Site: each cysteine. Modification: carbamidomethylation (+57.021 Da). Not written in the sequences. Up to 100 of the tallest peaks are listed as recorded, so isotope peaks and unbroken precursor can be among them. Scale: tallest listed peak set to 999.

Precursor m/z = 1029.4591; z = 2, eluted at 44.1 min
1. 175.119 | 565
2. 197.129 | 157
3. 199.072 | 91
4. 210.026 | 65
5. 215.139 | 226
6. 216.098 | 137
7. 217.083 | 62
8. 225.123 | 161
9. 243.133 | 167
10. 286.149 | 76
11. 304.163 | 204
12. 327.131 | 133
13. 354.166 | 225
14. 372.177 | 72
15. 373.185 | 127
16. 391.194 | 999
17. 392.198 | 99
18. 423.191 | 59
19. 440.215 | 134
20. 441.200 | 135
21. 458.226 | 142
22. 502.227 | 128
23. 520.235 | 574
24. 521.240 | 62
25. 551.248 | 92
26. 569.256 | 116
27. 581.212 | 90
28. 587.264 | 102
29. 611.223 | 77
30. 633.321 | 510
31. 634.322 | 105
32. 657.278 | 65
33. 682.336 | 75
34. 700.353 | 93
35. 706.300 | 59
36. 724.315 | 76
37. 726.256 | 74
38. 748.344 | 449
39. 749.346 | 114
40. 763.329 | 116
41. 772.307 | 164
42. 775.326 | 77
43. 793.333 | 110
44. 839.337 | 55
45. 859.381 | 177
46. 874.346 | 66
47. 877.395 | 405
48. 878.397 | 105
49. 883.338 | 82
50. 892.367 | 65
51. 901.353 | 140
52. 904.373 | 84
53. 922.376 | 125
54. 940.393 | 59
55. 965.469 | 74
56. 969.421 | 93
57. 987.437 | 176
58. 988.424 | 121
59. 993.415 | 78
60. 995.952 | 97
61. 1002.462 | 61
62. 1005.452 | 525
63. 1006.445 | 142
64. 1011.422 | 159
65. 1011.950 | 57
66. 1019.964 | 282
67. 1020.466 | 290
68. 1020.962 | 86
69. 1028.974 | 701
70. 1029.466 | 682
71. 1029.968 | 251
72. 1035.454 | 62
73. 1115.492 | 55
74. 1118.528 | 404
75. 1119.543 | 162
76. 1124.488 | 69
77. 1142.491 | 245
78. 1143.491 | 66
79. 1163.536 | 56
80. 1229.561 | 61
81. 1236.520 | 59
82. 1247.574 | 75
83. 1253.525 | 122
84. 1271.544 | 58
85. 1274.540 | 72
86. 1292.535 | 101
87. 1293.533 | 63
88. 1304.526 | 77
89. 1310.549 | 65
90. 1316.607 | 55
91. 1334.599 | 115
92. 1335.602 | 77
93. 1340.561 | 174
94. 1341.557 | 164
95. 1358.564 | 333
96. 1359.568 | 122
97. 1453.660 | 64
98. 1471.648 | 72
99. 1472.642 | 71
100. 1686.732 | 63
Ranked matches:
1. ELESQISELQEDLESER + an aluminium ion in place of three protons (+23.958 Da) (site open) (confidence 90%)
Protein match: Myosin-9 (MYH9, P35579) | Location: 1108-1124 | Protein's organism: Homo sapiens
Fragment assignments: [(391.194, "y(3)"), (520.235, "y(4)"), (175.119, "y(1)"), (1005.452, "y(8)"), (633.321, "y(5)"), (748.344, "y(6)"), (877.395, "y(7)"), (1118.528, "y(9)"), (1358.564, "y(11)"), (215.139, "a(2)"), (354.166, "b(3)-H2O"), (304.163, "y(2)"), (859.381, "y(7)-H2O"), (987.437, "y(8)-H2O"), (1340.561, "y(11)-H2O"), (243.133, "b(2)"), (1341.557, "y(11)-H2O 13C"), (225.123, "b(2)-H2O"), (458.226, "int. LESQ"), (216.098, "int. SQ"), (441.200, "b(4)-H2O"), (502.227, "y(4)-H2O"), (373.185, "y(3)-H2O"), (922.376, "b(8)-H2O"), (1359.568, "y(11) 13C"), (1253.525, "y(10)-H2O"), (988.424, "y(8)-NH3"), (569.256, "b(5)-H2O"), (749.346, "y(6) 13C"), (634.322, "y(5) 13C"), (878.397, "y(7) 13C"), (587.264, "b(5)"), (1292.535, "b(11)-H2O"), (392.198, "y(3) 13C"), (700.353, "b(6)"), (551.248, "y(9)-NH3^2+"), (199.072, "int. ES-H2O"), (286.149, "y(2)-H2O"), (682.336, "b(6)-H2O"), (372.177, "b(3)"), (1471.648, "y(12)"), (1472.642, "y(12) 13C"), (1310.549, "b(11)"), (1453.660, "y(12)-H2O"), (1686.732, "y(14)"), (1293.533, "b(11)-H2O 13C"), (217.083, "int. ES"), (521.240, "y(4) 13C"), (1035.454, "b(9)-H2O"), (940.393, "b(8)"), (1271.544, "y(10)"), (1163.536, "b(10)-H2O")]

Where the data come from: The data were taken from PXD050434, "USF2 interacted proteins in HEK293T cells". The sample originates from Homo sapiens. Conditions of this sample: strain: HEK293T; material: cells; genotype: overexpression of GFP-USF2; treatment: GFP-Trap pull-down (bait GFP-USF2); extract: GFP-Trap eluate. The proteins underwent trypsin digestion. Measured on Orbitrap Exploris 240 (HCD).